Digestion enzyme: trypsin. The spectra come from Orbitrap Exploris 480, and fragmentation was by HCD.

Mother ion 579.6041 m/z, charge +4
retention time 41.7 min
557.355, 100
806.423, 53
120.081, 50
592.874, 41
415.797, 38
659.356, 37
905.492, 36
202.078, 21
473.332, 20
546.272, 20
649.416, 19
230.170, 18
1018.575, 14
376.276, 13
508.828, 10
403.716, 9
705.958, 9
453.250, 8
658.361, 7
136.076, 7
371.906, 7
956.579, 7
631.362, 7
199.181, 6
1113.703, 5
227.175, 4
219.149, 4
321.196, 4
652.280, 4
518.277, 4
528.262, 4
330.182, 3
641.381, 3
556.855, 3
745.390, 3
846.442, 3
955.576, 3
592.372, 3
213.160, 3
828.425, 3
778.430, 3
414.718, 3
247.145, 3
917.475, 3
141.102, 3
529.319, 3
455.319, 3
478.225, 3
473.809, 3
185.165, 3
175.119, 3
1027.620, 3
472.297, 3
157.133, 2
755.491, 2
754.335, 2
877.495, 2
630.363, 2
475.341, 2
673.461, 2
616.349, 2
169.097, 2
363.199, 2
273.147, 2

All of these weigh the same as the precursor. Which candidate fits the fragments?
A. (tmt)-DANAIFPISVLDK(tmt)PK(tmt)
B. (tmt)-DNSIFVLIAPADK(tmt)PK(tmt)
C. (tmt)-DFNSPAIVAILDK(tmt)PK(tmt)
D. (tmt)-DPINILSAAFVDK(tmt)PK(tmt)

Choice B, (tmt)-DNSIFVLIAPADK(tmt)PK(tmt). b and y ions matched in the spectrum: 3 for A, 16 for B, 3 for C and 3 for D.

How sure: firm
Ion assignments:
- 376.276: y1
- 473.332: y2
- 415.797: y3++
- 508.828: y5++
- 1113.703: y6
- 557.355: y6++
- 371.906: y6+++
- 592.874: y7++
- 649.416: y8++
- 705.958: y9++
- 755.491: y10++
- 546.272: b3
- 659.356: b4
- 806.423: b5
- 905.492: b6
- 1018.575: b7
- 455.319: y2-H2O
- 528.262: b3-H2O
- 518.277: a3
- 631.362: a4
- 778.430: a5
- 877.495: a6
- 141.102: int(AP-CO)
- 169.097: int(AP)
- 185.165: int(VL-CO)
- 199.181: int(LI-CO)
- 213.160: int(VL)
- 219.149: int(FV-CO)
- 227.175: int(LI)
- 247.145: int(FV)
- 641.381: int(PADK(tmt))
- 120.081: Imm-F
- 230.170: whole tag